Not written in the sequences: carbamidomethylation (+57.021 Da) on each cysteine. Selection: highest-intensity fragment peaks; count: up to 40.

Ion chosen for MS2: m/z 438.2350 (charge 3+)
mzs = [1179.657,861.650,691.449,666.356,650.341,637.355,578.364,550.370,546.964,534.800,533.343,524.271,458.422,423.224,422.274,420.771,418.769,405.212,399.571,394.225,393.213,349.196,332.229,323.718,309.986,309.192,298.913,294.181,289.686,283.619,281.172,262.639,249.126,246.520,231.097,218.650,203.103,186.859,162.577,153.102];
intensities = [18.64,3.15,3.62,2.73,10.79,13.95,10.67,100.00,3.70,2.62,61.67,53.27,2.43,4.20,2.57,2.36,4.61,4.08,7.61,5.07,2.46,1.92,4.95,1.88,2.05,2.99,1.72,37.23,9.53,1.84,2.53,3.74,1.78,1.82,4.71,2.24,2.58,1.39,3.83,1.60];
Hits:
1. KLGLS[Phospho]PLTEFK - 99%
PTMs: phosphorylation on S5
Elemental formula: C58H98N13O19P
Bonds covered: 4 of 10
Protein match: Tumor protein D54-like isoform X1 (LOC113041168, A0A6P6J558)
Residues: 82-92
Stretches of unproven order: K1-P6, F10-K11
Fragment annotation: 262.639 [y4²⁺], 289.686 [b6-H3PO4²⁺], 294.181 [y2], 405.212 [y3-H2O], 423.224 [y3], 524.271 [y4], 578.364 [b6-H3PO4], 637.355 [y5], 691.449 [b7-H3PO4]

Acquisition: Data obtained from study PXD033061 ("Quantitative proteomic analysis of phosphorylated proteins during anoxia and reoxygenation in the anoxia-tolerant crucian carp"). This one is from Carassius carassius. Recorded for this sample: material: brain; extract: phosphopeptides (TiO2 enrichment). Proteins were digested with trypsin. The measurements were made on Q Exactive.